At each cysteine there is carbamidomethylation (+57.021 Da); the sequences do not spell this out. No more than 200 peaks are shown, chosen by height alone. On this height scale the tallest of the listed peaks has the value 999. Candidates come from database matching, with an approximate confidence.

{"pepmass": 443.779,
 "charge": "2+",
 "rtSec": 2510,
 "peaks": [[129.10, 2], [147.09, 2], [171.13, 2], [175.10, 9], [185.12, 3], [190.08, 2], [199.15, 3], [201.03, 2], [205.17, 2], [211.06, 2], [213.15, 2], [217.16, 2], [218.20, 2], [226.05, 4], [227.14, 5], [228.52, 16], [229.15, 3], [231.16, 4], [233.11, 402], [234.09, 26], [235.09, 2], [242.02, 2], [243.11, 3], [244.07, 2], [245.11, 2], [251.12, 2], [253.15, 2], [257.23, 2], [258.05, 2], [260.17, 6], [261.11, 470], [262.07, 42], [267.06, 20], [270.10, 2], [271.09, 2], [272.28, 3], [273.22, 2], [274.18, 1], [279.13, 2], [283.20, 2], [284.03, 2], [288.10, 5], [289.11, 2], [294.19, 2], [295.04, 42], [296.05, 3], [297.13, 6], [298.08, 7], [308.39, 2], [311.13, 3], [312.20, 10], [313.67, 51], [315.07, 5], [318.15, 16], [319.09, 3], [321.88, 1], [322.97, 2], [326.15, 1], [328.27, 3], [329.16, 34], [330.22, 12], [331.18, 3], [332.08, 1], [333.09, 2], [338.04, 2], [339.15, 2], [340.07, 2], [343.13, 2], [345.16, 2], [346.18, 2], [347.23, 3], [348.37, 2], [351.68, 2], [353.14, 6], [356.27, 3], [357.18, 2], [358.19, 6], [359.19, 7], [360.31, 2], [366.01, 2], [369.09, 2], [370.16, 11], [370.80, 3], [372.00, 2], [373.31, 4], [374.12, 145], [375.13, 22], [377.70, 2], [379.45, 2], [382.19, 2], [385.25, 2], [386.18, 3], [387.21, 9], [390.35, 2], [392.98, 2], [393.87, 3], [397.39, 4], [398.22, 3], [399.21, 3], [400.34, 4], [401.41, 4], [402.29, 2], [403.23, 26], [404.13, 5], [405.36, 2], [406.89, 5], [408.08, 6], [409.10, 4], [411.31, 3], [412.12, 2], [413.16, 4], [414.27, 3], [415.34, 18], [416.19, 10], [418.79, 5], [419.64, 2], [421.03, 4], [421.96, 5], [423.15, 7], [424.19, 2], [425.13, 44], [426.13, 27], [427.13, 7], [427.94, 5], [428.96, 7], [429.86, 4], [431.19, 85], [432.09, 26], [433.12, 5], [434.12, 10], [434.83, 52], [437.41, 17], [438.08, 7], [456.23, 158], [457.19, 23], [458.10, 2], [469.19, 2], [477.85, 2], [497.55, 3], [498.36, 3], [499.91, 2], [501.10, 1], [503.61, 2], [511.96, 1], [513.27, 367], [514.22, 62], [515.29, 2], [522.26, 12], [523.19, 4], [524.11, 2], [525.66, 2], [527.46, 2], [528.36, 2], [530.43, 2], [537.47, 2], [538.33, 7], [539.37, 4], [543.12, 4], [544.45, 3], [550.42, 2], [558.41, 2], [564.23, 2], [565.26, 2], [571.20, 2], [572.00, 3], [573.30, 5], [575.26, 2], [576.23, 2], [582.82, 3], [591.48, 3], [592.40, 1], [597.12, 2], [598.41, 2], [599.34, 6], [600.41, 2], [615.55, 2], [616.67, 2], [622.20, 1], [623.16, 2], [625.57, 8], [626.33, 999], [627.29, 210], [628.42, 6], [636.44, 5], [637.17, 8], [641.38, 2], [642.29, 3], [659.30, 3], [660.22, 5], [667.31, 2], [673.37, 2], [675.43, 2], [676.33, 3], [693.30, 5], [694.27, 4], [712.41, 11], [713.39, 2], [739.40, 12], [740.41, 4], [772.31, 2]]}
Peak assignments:
456.23,y4
513.27,y5
626.33,y6
313.67,y6 2+
261.11,b2
374.12,b3
431.19,b4
233.11,a2
403.23,a4
434.83,precursor-H2O 2+
375.13,b3 13C
432.09,b4 13C
457.19,y4 13C
514.22,y5 13C
627.29,y6 13C
Peptide candidates: {"FLLGPALR": "99%"}
Modified residues: none; Formula: C43H71N11O9; Calculated mass: 885.5436 Da; Explained intensity: 78%; Bonds covered: 3 of 7; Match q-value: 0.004; Measured neutral mass: 885.543 Da; Specificity: one end was not made by the enzyme; Residues the ladder does not order: F1-L2, P5-R8

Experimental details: Instrument = Orbitrap Fusion ETD; fragmentation = CID. The fragment scans are low resolution (about ±0.5 m/z). Sample: chemically synthesised peptides.